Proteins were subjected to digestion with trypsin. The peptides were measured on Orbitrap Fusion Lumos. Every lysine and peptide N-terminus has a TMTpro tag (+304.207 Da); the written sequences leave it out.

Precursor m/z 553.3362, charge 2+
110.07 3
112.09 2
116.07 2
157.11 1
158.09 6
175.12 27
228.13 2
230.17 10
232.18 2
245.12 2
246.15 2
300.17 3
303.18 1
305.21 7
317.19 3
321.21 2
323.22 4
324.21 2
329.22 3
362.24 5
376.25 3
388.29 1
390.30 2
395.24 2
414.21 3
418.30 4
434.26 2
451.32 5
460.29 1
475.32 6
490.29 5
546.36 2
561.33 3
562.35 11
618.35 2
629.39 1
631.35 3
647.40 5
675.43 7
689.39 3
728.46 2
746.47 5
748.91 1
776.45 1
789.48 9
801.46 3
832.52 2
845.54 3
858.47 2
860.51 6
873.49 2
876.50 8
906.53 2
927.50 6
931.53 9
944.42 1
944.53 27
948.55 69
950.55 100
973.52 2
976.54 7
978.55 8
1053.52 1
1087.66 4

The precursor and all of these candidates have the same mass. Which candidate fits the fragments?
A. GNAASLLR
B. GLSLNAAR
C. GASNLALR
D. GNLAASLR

B, GLSLNAAR. b and y ions with a match: 3 for A, 10 for B, 2 for C and 2 for D.

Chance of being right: 99%
Assignments:
175.12 y1
246.15 y2
317.19 y3
631.35 y6
362.24 b1
475.32 b2
562.35 b3
675.43 b4
789.48 b5
860.51 b6
157.11 y1-H2O
158.09 y1-NH3
300.17 y3-NH3
414.21 y4-NH3
832.52 a6
112.09 imm R-NH3
305.21 tag ion